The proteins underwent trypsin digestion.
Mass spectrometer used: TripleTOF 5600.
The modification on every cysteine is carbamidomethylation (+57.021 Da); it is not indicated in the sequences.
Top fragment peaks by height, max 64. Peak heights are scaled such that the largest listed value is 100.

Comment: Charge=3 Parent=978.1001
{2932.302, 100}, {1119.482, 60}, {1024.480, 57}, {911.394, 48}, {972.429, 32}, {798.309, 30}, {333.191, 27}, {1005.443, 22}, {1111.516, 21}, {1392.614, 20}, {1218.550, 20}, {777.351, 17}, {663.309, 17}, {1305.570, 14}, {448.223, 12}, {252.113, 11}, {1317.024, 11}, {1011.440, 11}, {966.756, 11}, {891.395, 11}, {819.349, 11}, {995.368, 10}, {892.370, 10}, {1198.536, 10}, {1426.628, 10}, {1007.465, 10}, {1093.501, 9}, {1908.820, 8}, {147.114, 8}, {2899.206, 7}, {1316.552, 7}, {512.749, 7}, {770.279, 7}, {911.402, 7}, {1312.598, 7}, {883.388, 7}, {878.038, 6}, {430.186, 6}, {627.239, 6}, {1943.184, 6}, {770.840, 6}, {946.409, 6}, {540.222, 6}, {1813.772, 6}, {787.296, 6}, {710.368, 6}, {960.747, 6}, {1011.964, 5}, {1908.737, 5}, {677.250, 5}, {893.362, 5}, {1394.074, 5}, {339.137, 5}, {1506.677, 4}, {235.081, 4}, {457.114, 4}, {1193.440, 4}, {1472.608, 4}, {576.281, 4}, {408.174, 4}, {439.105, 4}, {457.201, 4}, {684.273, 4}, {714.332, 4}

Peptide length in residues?
A total of 27 residues.

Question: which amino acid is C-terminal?
Lysine, written K.

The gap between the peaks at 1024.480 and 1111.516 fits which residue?
The two peaks differ by 87.036; this matches serine (S), residue mass 87.032.

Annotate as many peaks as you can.
147.114 y1, 235.081 b2-NH3, 252.113 b2, 333.191 y2, 339.137 b3, 448.223 y3, 512.749 b10(2+), 540.222 b5, 576.281 y4, 627.239 b6, 663.309 y5, 684.273 b7, 770.840 b15(2+), 777.351 y6, 798.309 b8, 891.395 y7, 911.394 b9, 946.409 y17-NH3(2+), 972.429 p-NH3(3+), 1005.443 y8, 1007.465 b10-NH3, 1011.440 y18(2+), 1024.480 b10, 1093.501 b11-H2O, 1111.516 b11, 1119.482 y9, 1198.536 b12, 1218.550 y10, 1305.570 y11, 1312.598 b13, 1392.614 y12, 1426.628 b14, 1506.677 y13, 1813.772 b18, 1908.820 y17

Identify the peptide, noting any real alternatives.
HNSSNSGNILSSNNNSSVNNNNSQDWK, confident

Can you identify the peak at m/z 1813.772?
The peak at m/z 1813.772 is the ion b18, which here means the first 18 residues (HNSSNSGNILSSNNNSSV), charge 1+.

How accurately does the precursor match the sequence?
From the calculated m/z, 978.0982, an error of +1.9 ppm follows.